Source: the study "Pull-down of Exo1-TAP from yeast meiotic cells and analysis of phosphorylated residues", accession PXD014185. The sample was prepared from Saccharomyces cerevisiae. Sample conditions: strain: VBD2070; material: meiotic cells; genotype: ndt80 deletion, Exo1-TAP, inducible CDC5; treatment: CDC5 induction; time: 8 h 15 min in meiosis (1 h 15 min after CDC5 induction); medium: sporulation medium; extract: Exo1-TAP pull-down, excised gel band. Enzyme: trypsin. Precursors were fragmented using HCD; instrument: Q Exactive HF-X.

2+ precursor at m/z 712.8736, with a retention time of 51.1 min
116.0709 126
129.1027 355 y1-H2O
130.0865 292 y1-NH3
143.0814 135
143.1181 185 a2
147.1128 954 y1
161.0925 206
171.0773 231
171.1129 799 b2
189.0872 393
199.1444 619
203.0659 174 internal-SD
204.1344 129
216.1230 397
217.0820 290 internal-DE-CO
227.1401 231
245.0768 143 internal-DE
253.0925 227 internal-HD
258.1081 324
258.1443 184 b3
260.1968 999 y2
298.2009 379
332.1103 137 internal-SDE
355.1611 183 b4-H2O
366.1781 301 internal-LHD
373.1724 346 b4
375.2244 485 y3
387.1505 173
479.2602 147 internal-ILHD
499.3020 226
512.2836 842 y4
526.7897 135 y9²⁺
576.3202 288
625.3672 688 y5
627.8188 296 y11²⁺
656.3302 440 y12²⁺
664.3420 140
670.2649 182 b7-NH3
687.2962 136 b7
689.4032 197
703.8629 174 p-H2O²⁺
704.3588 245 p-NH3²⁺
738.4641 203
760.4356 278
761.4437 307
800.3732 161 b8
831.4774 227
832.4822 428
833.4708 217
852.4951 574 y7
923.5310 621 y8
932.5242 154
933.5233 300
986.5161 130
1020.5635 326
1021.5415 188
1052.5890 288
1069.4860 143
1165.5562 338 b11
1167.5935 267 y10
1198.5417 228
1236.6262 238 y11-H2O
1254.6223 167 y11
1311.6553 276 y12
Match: LGSDEANILHDIK (prob. 0.99)
Theoretical neutral mass: 1423.7307 Da | Precursor mass error: +1.4 ppm | Explained intensity: 61% | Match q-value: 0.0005 | Species: Saccharomyces cerevisiae | Neutral mass: 1423.733 Da | Order taken from the database: none